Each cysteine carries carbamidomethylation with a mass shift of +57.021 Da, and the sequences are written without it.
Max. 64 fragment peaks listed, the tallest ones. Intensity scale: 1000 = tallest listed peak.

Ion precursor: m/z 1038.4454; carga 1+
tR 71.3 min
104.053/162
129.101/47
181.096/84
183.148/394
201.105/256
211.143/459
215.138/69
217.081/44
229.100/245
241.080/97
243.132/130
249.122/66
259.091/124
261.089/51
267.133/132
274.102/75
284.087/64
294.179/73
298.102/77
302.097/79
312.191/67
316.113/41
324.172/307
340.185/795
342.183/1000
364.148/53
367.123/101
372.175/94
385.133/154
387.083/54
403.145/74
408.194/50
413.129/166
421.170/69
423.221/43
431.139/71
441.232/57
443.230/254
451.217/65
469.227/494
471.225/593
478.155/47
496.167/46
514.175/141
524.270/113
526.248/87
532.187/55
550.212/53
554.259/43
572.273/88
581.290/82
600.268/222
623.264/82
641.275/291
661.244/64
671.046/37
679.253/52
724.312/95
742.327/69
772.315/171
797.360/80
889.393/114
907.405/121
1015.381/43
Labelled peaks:
  267.133 y2
  907.405 y8
  229.100 b2
  342.183 b3
  471.225 b4
  600.268 b5
  772.315 b7
  249.122 y2-H2O
  364.148 y3-H2O
  421.170 y4-H2O
  550.212 y5-H2O
  679.253 y6-H2O
  889.393 y8-H2O
  201.105 a2
  443.230 a4
  572.273 a5
  274.102 int GDT
  284.087 int EGD-H2O
  298.102 int EEG-H2O
  302.097 int EGD
  316.113 int EEG
  340.185 int PLE
  372.175 int LEE
  403.145 int EGDT
  431.139 int EEGD
  469.227 int PLEE
  526.248 int PLEEG
  641.275 int PLEEGD
  104.053 imm M
Peptide call: MPLEEGDTF 0.99
Modifications: none; Mass error: +0.5 ppm; Source protein: Splicing factor 3B subunit 3 (SF3B3, Q15393); Neutral mass: 1037.438 Da; Residues whose order the peaks leave open: G6-D7, T8-F9

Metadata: Experimental condition: organism: Homo sapiens infected with Mycobacterium bovis BCG; strain: THP-1; material: macrophage-like cells (PMA-differentiated); treatment: infection with BCG-GFP; extract: HLA class I-bound peptides (W6/32 immunoprecipitation); fraction: pooled odd HPLC fractions. These are peptides measured without any protease digest. MS/MS acquired on Orbitrap Fusion Lumos.